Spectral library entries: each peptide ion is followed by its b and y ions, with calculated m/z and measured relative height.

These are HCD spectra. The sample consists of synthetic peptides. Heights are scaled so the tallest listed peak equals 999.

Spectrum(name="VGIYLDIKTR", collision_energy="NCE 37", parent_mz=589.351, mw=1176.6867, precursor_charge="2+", mz=[157.10, 175.12, 270.18, 276.17, 316.69, 373.23, 404.26, 433.24, 454.76, 511.31, 517.35, 539.82, 546.33, 632.37, 661.36, 745.46, 908.52, 1003.58, 1021.60, 1078.63], i=[97, 161, 229, 89, 32, 99, 167, 31, 234, 36, 660, 65, 5, 822, 8, 783, 999, 6, 75, 212], ion=["b2", "y1", "b3", "y2", "y5^2", "y6^2", "y3", "b4", "y7^2", "y8^2", "y4", "y9^2", "b5", "y5", "b6", "y6", "y7", "b9", "y8", "y9"])

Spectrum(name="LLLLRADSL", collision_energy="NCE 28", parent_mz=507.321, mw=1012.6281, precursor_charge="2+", mz=[132.10, 219.13, 227.18, 305.23, 340.26, 394.24, 561.30, 609.44, 674.38, 787.47, 795.51, 882.54, 900.55], i=[208, 101, 343, 29, 54, 25, 72, 26, 290, 999, 65, 100, 174], ion=["y1", "y2", "b2", "b5^2", "b3", "y7^2", "y5", "b5", "y6", "y7", "b7", "b8", "y8"])

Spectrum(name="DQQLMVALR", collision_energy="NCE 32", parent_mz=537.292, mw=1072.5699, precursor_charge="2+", mz=[175.12, 244.09, 288.20, 295.18, 359.24, 372.15, 458.31, 485.24, 589.35, 616.28, 702.43, 715.34, 830.49], i=[184, 568, 85, 26, 372, 333, 462, 97, 999, 19, 835, 6, 899], ion=["y1", "b2", "y2", "y5^2", "y3", "b3", "y4", "b4", "y5", "b5", "y6", "b6", "y7"])

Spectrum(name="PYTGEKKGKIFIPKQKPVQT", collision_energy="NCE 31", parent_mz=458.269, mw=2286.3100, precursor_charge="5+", mz=[120.07, 248.12, 261.12, 330.52, 362.17, 368.21, 402.72, 417.24, 419.19, 444.25, 454.93, 463.28, 487.28, 495.27, 529.98, 548.24, 572.34, 572.67, 593.35, 615.36, 625.35, 642.72, 676.33, 681.89, 700.40, 730.42, 794.47, 806.50, 858.50], i=[901, 60, 432, 70, 133, 154, 64, 338, 67, 77, 999, 97, 156, 258, 96, 164, 44, 38, 187, 98, 308, 87, 43, 536, 36, 49, 32, 138, 34], ion=["y1", "y2", "b2", "b9^3", "b3", "b10^3", "b7^2", "b11^3", "b4", "y4", "b12^3", "y8^2", "b13^3", "b9^2", "b14^3", "b5", "y5", "b15^3", "y10^2", "b16^3", "b11^2", "y17^3", "b6", "b12^2", "y6", "b13^2", "b14^2", "y14^2", "b15^2"])

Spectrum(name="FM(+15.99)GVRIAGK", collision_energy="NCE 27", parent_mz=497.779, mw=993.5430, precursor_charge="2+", mz=[147.11, 204.13, 275.17, 295.11, 304.15, 350.73, 352.13, 360.70, 388.26, 396.22, 424.24, 451.20, 544.36, 607.30, 643.42, 700.45, 720.39, 791.42, 847.48, 848.44], i=[135, 221, 92, 226, 6, 30, 36, 11, 31, 35, 403, 20, 95, 35, 50, 999, 55, 181, 101, 169], ion=["y1", "y2", "y3", "b2", "b5^2", "y7^2", "b3", "b6^2", "y4", "b7^2", "y8^2", "b4", "y5", "b5", "y6", "y7", "b6", "b7", "y8", "b8"])

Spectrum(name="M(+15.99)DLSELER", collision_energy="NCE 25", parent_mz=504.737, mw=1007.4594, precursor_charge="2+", mz=[175.12, 263.07, 304.16, 317.16, 373.71, 376.15, 417.25, 463.19, 546.29, 592.23, 633.32, 705.31, 746.40, 834.35, 861.43], i=[83, 399, 90, 3, 21, 439, 185, 47, 229, 19, 999, 13, 422, 12, 173], ion=["y1", "b2", "y2", "y5^2", "y6^2", "b3", "y3", "b4", "y4", "b5", "y5", "b6", "y6", "b7", "y7"])

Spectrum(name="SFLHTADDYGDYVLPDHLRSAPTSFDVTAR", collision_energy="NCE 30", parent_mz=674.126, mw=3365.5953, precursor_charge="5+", mz=[175.12, 235.11, 243.13, 246.16, 347.20, 444.20, 446.27, 485.25, 561.30, 586.30, 590.64, 611.75, 628.33, 661.35, 708.37, 710.88, 772.36, 773.06, 779.41, 795.40, 836.92, 885.45, 887.39, 941.99, 991.53, 993.50, 1151.57, 1222.50, 1385.56], i=[157, 66, 86, 25, 130, 36, 249, 89, 265, 89, 156, 35, 90, 32, 105, 72, 55, 36, 253, 103, 89, 999, 358, 340, 115, 65, 46, 80, 32], ion=["y1", "b2", "b4^2", "y2", "y3", "b8^2", "y4", "b4", "y5", "b5", "y16^3", "b11^2", "y17^3", "y18^3", "y6", "y13^2", "b7", "y21^3", "y14^2", "y7", "y15^2", "y16^2", "b8", "y17^2", "y18^2", "y9", "y11", "b11", "b12"])

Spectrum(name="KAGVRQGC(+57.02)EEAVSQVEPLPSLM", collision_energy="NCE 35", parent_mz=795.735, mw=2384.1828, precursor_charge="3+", mz=[150.06, 200.14, 263.14, 350.17, 429.22, 447.23, 493.75, 512.33, 558.27, 593.79, 643.32, 657.36, 686.84, 750.86, 786.41, 800.40, 864.92, 913.45, 969.99, 1186.56, 1285.63], i=[399, 49, 444, 95, 103, 999, 53, 68, 117, 325, 443, 76, 221, 577, 107, 460, 750, 140, 252, 42, 126], ion=["y1", "b2", "y2", "y3", "b8^2", "y4", "b9^2", "b5", "b10^2", "b11^2", "b12^2", "y6", "b13^2", "b14^2", "y7", "b15^2", "b16^2", "b17^2", "b18^2", "b11", "b12"])

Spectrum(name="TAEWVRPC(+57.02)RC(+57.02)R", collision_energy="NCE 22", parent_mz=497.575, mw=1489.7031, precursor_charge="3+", mz=[173.09, 302.13, 452.72, 491.25, 502.26, 595.30, 659.82, 695.33], i=[308, 57, 64, 138, 180, 405, 999, 227], ion=["b2", "b3", "y6^2", "y3", "y7^2", "y8^2", "y9^2", "y10^2"])

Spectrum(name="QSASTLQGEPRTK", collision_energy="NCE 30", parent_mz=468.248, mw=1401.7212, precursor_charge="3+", mz=[147.11, 216.10, 248.16, 251.16, 287.14, 344.19, 408.22, 464.76, 475.21, 501.31, 515.29, 558.80, 588.30, 594.32, 628.82, 630.36, 637.84, 687.38, 815.44, 928.52], i=[13, 45, 17, 193, 15, 107, 209, 255, 66, 945, 243, 404, 17, 152, 24, 89, 77, 999, 491, 53], ion=["y1", "b2", "y2", "y4^2", "b3", "y6^2", "y7^2", "y8^2", "b5", "y4", "y9^2", "y10^2", "b6", "y11^2", "b12^2", "y5", "y12^2", "y6", "y7", "y8"])